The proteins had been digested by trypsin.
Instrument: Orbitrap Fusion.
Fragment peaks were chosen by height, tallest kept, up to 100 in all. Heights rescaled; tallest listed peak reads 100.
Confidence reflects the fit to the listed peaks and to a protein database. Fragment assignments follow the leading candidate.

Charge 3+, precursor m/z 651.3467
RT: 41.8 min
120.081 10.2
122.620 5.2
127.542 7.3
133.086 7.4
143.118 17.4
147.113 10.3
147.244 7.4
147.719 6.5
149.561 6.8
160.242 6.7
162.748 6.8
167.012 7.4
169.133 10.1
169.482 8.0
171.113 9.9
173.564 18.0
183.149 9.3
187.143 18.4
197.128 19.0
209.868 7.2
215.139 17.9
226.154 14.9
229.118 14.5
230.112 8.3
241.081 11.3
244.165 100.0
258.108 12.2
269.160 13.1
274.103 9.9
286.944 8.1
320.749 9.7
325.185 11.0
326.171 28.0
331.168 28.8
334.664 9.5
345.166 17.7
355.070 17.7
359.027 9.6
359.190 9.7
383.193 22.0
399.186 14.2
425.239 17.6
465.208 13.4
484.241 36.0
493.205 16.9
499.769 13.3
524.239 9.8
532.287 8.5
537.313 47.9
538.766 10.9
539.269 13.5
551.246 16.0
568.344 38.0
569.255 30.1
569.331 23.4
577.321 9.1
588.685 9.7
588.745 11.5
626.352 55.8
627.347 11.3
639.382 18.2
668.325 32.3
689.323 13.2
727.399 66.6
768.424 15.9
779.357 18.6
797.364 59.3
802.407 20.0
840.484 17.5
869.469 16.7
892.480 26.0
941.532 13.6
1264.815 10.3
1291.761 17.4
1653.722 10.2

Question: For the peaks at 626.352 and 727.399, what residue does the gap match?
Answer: The two peaks differ by 101.047; this matches threonine (T), residue mass 101.048.

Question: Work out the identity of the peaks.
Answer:
- 147.113: y1
- 244.165: y2
- 359.190: y3
- 569.331: y5
- 626.352: y6
- 727.399: y7
- 840.484: y8
- 941.532: y9
- 258.108: b2
- 569.255: b5
- 668.325: b6
- 797.364: b7
- 226.154: y2-H2O
- 241.081: b2-NH3
- 551.246: b5-H2O
- 779.357: b7-H2O
- 230.112: a2
- 326.171: int PID
- 383.193: int GPID
- 425.239: int PVVE

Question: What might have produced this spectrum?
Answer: QEDPVVEITTITGPIDPK
How sure: confident, 99%
Competing matches: nothing close
Probably co-isolated: VAPEEHPVLLTEAPLNPK (3+, m/z 652.03): b2 171.113, y5 568.344, y6 639.382, y7 768.424, y8 869.469, y12 1291.761